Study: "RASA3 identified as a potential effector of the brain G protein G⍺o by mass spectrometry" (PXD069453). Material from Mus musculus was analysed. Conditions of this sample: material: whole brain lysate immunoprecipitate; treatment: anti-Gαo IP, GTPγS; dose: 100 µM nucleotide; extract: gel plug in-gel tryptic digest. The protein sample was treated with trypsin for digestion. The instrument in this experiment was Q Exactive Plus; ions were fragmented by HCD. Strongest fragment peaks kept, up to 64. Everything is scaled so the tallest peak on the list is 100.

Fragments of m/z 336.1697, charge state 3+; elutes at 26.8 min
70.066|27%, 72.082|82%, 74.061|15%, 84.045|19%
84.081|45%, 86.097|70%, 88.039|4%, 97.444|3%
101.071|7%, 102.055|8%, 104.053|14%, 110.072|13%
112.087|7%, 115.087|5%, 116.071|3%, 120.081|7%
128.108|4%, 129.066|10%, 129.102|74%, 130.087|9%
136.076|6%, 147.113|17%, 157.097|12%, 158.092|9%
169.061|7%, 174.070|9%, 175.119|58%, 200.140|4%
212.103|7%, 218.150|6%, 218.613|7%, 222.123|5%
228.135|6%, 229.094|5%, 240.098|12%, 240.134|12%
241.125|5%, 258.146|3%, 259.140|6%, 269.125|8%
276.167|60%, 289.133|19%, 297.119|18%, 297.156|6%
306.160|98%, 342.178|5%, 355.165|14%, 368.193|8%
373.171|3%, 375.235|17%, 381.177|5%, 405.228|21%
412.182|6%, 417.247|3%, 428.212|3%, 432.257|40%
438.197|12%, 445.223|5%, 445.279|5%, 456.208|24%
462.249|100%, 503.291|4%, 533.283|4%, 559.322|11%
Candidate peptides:
- EKDTAGVMR (99%)
Calculated mass: 1005.4913 Da
Matched intensity: 60%
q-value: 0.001
Measured neutral mass: 1005.487 Da
Fragment ions: 72.082 (imm(V)), 74.061 (imm(T)), 84.045 (imm(E-H2O)), 84.081 (imm(K-NH3)), 88.039 (imm(D)), 101.071 (int(AG-CO)), 102.055 (a(1)+), 104.053 (imm(M)), 112.087 (imm(R-NH3)), 129.066 (int(AG)), 129.102 (int(GV-CO)), 157.097 (int(GV)), 158.092 (y(1)-NH3+), 175.119 (y(1)+), 228.135 (int(AGV)), 240.134 (b(2)-H2O+), 258.146 (b(2)+), 289.133 (y(2)-NH3+), 306.160 (y(2)+), 355.165 (b(3)-H2O+), 373.171 (b(3)+), 405.228 (y(3)+), 445.223 (y(4)-NH3+), 456.208 (b(4)-H2O+), 462.249 (y(4)+), 533.283 (y(5)+)